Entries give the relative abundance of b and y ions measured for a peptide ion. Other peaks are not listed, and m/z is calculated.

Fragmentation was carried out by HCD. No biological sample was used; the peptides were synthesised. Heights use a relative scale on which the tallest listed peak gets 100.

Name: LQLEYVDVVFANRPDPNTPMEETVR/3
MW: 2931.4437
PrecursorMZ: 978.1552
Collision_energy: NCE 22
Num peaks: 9
242.15 75 b2+
937.45 50 y16++
960.50 25 b8+
986.98 50 y17++
1094.03 50 y19++
1143.56 50 y20++
1225.09 50 y21++
1289.62 50 y22++
1346.16 100 y23++

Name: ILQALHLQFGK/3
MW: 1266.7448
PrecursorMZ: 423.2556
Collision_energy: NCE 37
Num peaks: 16
147.11 54 y1+
204.13 100 y2+
227.18 15 b2+
351.20 100 y3+
355.23 3 b3+
365.21 56 y6++
421.75 6 y7++
426.27 3 b4+
457.27 5 y8++
479.26 44 y4+
521.30 3 y9++
592.35 74 y5+
676.41 7 b6+
729.40 48 y6+
842.49 17 y7+
913.53 20 y8+

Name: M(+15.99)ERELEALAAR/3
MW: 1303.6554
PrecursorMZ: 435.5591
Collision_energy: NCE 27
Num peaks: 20
159.10 1 y3++
175.12 16 y1+
215.64 10 y4++
246.16 18 y2+
251.16 2 y5++
281.62 7 b4++
317.19 100 y3+
338.16 7 b5++
402.68 19 b6++
430.28 63 y4+
433.19 2 b3+
438.20 7 b7++
501.31 74 y5+
514.80 7 y9++
562.23 21 b4+
579.32 6 y10++
630.36 20 y6+
675.31 27 b5+
804.36 26 b6+
875.39 23 b7+

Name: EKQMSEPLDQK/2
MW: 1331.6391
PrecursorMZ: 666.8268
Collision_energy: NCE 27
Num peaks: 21
147.11 14 y1+
258.14 56 b2+
275.17 72 y2+
386.20 44 b3+
390.20 20 y3+
472.23 2 b8++
503.28 4 y4+
517.24 15 b4+
529.74 6 b9++
538.26 6 y9++
600.34 100 y5+
602.31 30 y10++
604.28 6 b5+
729.38 21 y6+
733.32 18 b6+
816.41 67 y7+
943.46 5 b8+
947.45 76 y8+
1058.48 74 b9+
1075.51 62 y9+
1186.54 5 b10+

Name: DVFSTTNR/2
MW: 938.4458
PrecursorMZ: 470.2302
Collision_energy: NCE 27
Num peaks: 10
175.12 2 y1+
215.10 38 b2+
289.16 2 y2+
362.17 5 b3+
363.18 12 y6++
390.21 8 y3+
449.20 1 b4+
491.26 27 y4+
578.29 64 y5+
725.36 100 y6+

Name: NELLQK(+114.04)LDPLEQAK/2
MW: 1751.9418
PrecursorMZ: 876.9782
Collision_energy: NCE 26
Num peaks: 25
147.11 7 y1+
218.15 11 y2+
244.09 34 b2+
346.21 18 y3+
357.18 61 b3+
470.26 28 b4+
475.25 12 y4+
598.32 11 b5+
642.35 13 y10++
685.39 100 y6+
698.89 27 y11++
755.44 30 y12++
768.41 5 b12++
800.41 59 y7+
803.93 7 b13++
819.96 45 y13++
840.46 26 b6+
913.50 59 y8+
953.54 22 b7+
1068.57 46 b8+
1155.64 48 y9+
1278.71 6 b10+
1283.70 36 y10+
1396.78 31 y11+
1407.75 10 b11+

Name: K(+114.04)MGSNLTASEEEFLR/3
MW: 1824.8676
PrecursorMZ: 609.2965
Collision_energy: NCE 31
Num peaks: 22
175.12 18 y1+
288.20 10 y2+
347.18 2 y5++
373.19 4 b6++
374.19 9 b2+
423.71 14 b7++
431.21 3 b3+
435.27 20 y3+
455.22 4 y7++
459.23 2 b8++
502.75 3 b9++
518.24 5 b4+
564.31 35 y4+
632.28 63 b5+
693.36 68 y5+
745.37 54 b6+
822.40 40 y6+
846.41 10 b7+
909.43 100 y7+
917.45 8 b8+
980.47 81 y8+
1081.52 24 y9+

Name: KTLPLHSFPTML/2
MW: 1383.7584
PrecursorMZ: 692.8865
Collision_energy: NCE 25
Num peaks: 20
132.10 8 y1+
230.15 11 b2+
263.14 33 y2+
343.23 20 b3+
461.24 77 y4+
462.77 6 b8++
511.30 13 b9++
561.82 53 b10++
608.31 12 y5+
627.34 100 b11++
690.43 25 b6+
695.34 10 y6+
777.46 8 b7+
832.40 13 y7+
924.53 52 b8+
945.49 4 y8+
1042.54 38 y9+
1122.63 21 b10+
1155.62 18 y10+
1256.67 14 y11+

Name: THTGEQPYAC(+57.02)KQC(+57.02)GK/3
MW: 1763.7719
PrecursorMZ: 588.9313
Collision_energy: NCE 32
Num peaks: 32
147.11 4 y1+
204.13 9 y2+
239.11 100 b2+
263.62 3 b5++
310.66 2 y5++
327.65 11 b6++
340.16 14 b3+
364.16 16 y3+
376.17 9 b7++
390.68 10 y6++
397.18 2 b4+
426.20 12 y7++
457.70 2 b8++
492.22 15 y4+
493.22 3 b9++
507.73 5 y8++
526.23 20 b5+
556.25 56 y9++
620.32 21 y5+
654.28 68 b6+
684.81 5 y11++
713.32 29 y12++
763.84 88 y13++
780.35 44 y6+
809.84 2 b14++
832.37 2 y14++
851.39 70 y7+
914.40 6 b8+
985.44 4 b9+
1014.45 20 y8+
1111.50 61 y9+
1145.47 2 b10+

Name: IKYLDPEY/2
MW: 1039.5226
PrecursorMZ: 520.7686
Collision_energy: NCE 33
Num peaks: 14
182.08 100 y1+
242.19 24 b2+
311.12 4 y2+
317.18 3 b5++
365.71 6 b6++
405.25 27 b3+
408.18 41 y3+
430.23 1 b7++
518.33 17 b4+
523.20 13 y4+
633.36 46 b5+
730.41 5 b6+
859.46 30 b7+
927.45 7 y7+

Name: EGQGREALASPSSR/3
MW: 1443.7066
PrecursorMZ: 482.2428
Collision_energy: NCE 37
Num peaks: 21
175.12 16 y1+
187.07 2 b2+
223.62 39 y4++
262.15 8 y2+
267.14 4 y5++
349.18 35 y3+
446.24 100 y4+
528.25 3 b5+
533.27 57 y5+
537.29 1 y10++
565.80 15 y11++
604.30 63 y6+
629.83 8 y12++
657.30 5 b6+
658.34 12 y13++
717.39 9 y7+
728.33 21 b7+
788.43 2 y8+
841.42 9 b8+
912.45 4 b9+
917.47 2 y9+

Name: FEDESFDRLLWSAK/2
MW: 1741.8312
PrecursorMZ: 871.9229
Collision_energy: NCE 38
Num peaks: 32
147.11 100 y1+
218.15 82 y2+
277.12 67 b2+
305.18 97 y3+
392.15 53 b3+
491.26 49 y4+
513.71 9 b8++
521.19 6 b4+
570.25 2 b9++
604.35 13 y5+
608.22 6 b5+
611.83 10 y10++
676.35 10 y11++
717.43 9 y6+
719.84 3 b11++
733.87 4 y12++
763.35 3 b12++
798.39 7 y13++
798.87 7 b13++
873.53 36 y7+
988.56 13 y8+
1026.42 39 b8+
1135.63 20 y9+
1139.50 29 b9+
1222.66 39 y10+
1252.58 50 b10+
1351.70 21 y11+
1438.66 12 b11+
1466.73 29 y12+
1525.70 9 b12+
1595.77 2 y13+
1596.73 4 b13+

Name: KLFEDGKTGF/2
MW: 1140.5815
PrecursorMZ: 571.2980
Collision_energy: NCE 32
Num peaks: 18
166.09 35 y1+
223.11 22 y2+
242.19 22 b2+
324.16 18 y3+
389.25 14 b3+
450.71 2 y8++
452.25 20 y4+
460.25 12 b8++
488.76 10 b9++
509.27 41 y5+
518.30 8 b4+
624.30 71 y6+
633.32 20 b5+
690.35 8 b6+
753.34 37 y7+
818.44 24 b7+
900.41 100 y8+
1013.49 43 y9+

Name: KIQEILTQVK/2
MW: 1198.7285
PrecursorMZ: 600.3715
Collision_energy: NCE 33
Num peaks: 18
147.11 39 y1+
242.19 22 b2+
246.18 30 y2+
370.24 13 b3+
374.24 13 y3+
413.76 4 b7++
475.29 35 y4+
499.29 9 b4+
588.37 39 y5+
612.37 22 b5+
701.46 26 y6+
725.46 22 b6+
826.50 13 b7+
830.50 43 y7+
954.56 26 b8+
958.56 100 y8+
1053.63 13 b9+
1071.64 52 y9+